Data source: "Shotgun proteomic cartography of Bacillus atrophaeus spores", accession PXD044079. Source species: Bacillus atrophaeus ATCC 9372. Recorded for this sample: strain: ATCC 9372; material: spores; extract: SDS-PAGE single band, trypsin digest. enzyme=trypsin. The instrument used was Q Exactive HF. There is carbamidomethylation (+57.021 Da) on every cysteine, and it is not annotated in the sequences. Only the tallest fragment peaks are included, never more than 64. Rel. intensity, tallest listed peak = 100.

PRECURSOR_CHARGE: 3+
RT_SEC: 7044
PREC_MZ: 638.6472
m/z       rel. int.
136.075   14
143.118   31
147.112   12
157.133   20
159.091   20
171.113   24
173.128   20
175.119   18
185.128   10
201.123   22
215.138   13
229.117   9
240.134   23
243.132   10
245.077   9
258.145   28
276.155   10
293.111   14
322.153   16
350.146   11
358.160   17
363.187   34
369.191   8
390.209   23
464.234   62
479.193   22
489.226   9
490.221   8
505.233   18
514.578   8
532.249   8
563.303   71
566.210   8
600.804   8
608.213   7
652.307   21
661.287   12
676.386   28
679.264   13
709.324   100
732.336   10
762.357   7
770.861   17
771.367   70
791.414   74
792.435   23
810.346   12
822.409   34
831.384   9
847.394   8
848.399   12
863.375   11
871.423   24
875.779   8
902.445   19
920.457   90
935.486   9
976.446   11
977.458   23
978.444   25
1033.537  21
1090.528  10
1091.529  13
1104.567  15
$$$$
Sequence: WYEMSIAIEDIVTSEK
Estimated probability: 0.99
Molecular formula: C86H132N18O29S
Error: +3.6 ppm
Bonds covered: 12 of 15
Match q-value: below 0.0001
Measured neutral mass: 1912.920 Da
Order not fixed by the main ion series: W1-Y2, M4-I6
Explained peaks: y1 (147.112), y2 (276.155), y3 (363.187), y4 (464.234), y5 (563.303), y6 (676.386), y7 (791.414), y8 (920.457), y9 (1033.537), y10 (1104.567), b2 (350.146), b3 (479.193), b6 (810.346), y2-H2O (258.145), y8-H2O (902.445), b7-H2O (863.375), b8-H2O (976.446), a2 (322.153), internal IA-CO (157.133), internal SI-CO (173.128), internal IA (185.128), internal SI (201.123), internal IE-CO (215.138), internal DI (229.117), internal IE (243.132), internal ED (245.077), internal YE (293.111), internal IED (358.160), Y immonium (136.075), W immonium (159.091)